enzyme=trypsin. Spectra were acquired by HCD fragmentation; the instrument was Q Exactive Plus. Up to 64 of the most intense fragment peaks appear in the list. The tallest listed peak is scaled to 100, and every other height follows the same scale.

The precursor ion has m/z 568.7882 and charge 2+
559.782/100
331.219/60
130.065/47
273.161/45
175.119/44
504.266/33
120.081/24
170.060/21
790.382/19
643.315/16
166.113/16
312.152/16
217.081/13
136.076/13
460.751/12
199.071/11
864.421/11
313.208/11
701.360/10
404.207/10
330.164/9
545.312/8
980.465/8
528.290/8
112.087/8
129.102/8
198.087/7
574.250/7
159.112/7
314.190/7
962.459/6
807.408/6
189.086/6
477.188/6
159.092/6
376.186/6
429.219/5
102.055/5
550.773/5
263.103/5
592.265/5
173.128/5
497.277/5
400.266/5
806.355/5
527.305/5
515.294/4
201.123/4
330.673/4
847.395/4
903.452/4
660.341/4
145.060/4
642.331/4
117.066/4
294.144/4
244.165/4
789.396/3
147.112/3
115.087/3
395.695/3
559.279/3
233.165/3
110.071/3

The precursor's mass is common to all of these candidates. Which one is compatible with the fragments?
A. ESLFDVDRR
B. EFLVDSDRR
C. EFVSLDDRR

Which one? A, ESLFDVDRR.

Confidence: 99%
Peaks accounted for:
- y1+, 175.12
- y2+, 331.22
- y4+, 545.31
- y4++, 273.16
- y5+, 660.34
- y5++, 330.67
- y6+, 807.41
- y6++, 404.21
- y7++, 460.75
- y8++, 504.27
- b2+, 217.08
- b3+, 330.16
- b5+, 592.27
- b7+, 806.36
- b8+, 962.46
- y2-H2O+, 313.21
- y2-NH3+, 314.19
- y3-NH3+, 429.22
- y4-H2O+, 527.31
- y4-NH3+, 528.29
- y5-H2O+, 642.33
- y5-NH3+, 643.32
- y6-H2O+, 789.40
- y6-NH3+, 790.38
- y6-NH3++, 395.70
- b2-H2O+, 199.07
- b3-H2O+, 312.15
- b5-H2O+, 574.25
- a1+, 102.06
- a2+, 189.09
- parent-H2O++, 559.78
- int(SL-CO), 173.13
- int(SL), 201.12
- int(FD), 263.10
- int(LFD), 376.19
- immonium R-NH3, 112.09
- immonium F, 120.08